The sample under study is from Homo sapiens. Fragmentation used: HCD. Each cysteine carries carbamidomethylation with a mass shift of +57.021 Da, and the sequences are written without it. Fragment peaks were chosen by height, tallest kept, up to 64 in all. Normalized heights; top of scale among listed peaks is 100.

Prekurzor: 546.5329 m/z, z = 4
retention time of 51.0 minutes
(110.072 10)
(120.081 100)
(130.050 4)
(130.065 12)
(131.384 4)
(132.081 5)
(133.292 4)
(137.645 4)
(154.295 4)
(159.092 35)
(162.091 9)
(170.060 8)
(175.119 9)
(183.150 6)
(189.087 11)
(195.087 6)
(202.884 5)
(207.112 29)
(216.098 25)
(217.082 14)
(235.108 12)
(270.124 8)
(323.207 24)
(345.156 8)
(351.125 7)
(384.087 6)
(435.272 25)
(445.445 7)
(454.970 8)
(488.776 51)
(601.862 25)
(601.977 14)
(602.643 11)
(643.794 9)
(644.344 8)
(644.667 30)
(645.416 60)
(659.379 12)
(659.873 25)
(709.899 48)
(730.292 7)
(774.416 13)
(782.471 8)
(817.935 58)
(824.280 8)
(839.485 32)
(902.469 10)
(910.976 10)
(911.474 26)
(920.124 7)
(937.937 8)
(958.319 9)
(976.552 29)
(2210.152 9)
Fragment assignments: 110.072 is Imm-H, 120.081 is Imm-F, 159.092 is Imm-W, 175.119 is y(1)+, 189.087 is SE-CO internal, 195.087 is HG internal, 207.112 is a(2)+, 216.098 is SQ internal, 217.082 is SE internal, 235.108 is b(2)+, 323.207 is y(5)++, 345.156 is b(3)-H2O+, 435.272 is y(3)+, 488.776 is y(8)++, 601.862 is y(10)++, 645.416 is y(5)+, 659.379 is y(11)++, 709.899 is y(12)++, 774.416 is y(13)++, 782.471 is y(6)+, 817.935 is y(14)++, 839.485 is y(7)+, 902.469 is y(15)-NH3++, 910.976 is y(15)++, 976.552 is y(8)+
Sequences that fit: {"FSQWSETDLLHGHPLFLR": 0.99}
Mods: none; Species: Homo sapiens; Measured neutral mass: 2182.102 Da